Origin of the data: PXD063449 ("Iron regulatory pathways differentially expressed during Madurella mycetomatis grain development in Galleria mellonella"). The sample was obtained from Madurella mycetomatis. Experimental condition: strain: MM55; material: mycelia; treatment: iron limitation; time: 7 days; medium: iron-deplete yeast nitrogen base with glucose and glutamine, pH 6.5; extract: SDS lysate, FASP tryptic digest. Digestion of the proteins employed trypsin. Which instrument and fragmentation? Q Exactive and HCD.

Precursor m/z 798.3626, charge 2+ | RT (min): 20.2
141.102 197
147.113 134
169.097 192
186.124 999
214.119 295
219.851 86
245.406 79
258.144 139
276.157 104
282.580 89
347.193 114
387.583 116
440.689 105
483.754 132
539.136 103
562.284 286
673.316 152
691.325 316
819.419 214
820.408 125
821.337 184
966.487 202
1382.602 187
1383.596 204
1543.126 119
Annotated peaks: y1 147.11, y2 276.16, y3 347.19, y5 562.28, y6 691.33, y7 819.42, y8 966.49, y8++ 483.75, y12 1382.60, b2 214.12, y2-H2O 258.14, y6-H2O 673.32, a2 186.12, y12 13C 1383.60
Suggested sequence: NVGDEDFKESQAEK
Est. probability: 99%
Runners-up: none found
PTMs: none
Chemical formula: C66H102N18O28
Monoisotopic mass: 1594.7111 Da
Intensity explained: 71%
Bond coverage: 8 of 13
Protein's organism: Madurella mycetomatis
Specificity: one end was not made by the enzyme